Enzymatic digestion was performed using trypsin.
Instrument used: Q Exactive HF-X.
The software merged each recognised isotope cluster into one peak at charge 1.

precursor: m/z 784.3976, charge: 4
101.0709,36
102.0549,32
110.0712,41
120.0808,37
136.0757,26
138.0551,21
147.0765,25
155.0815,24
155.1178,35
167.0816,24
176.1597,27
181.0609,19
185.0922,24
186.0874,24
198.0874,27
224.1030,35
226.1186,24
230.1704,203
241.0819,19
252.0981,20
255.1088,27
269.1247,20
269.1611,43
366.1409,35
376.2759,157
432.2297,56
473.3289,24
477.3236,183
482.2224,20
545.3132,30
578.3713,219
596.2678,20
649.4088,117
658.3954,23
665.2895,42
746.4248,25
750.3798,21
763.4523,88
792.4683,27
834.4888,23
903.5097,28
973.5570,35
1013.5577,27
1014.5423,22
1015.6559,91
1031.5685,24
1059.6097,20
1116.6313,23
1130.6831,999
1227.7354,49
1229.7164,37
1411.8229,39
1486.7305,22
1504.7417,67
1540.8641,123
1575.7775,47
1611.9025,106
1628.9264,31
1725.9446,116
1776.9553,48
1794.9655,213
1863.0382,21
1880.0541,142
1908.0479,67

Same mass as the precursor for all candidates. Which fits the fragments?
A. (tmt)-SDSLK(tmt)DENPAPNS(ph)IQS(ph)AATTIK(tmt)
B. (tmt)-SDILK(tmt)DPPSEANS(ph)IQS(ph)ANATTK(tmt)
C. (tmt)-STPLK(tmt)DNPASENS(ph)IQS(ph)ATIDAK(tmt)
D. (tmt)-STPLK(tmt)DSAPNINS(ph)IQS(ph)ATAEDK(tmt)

B, that is, (tmt)-SDILK(tmt)DPPSEANS(ph)IQS(ph)ANATTK(tmt). Matched b and y ions stand at 2 for A, 16 for B, 1 for C and 2 for D.

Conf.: 99%
Peak identities: [(376.2759, "y1"), (477.3236, "y2"), (578.3713, "y3"), (649.4088, "y4"), (763.4523, "y5"), (834.4888, "y6"), (432.2297, "b2"), (545.3132, "b3"), (658.3954, "b4"), (1015.6559, "b5"), (1130.6831, "b6"), (1227.7354, "b7"), (1411.8229, "b9"), (1540.8641, "b10"), (1611.9025, "b11"), (1725.9446, "b12"), (746.4248, "y5-NH3"), (903.5097, "y7-H3PO4"), (1031.5685, "y8-H3PO4"), (1794.9655, "b13-H3PO4"), (1908.0479, "b14-H3PO4"), (167.0816, "internal-PS-H2O"), (185.0922, "internal-PS"), (186.0874, "internal-AN"), (482.2224, "internal-PPSEA"), (596.2678, "internal-PPSEAN"), (101.0709, "imm(Q)"), (102.0549, "imm(E)"), (230.1704, "intact tag")]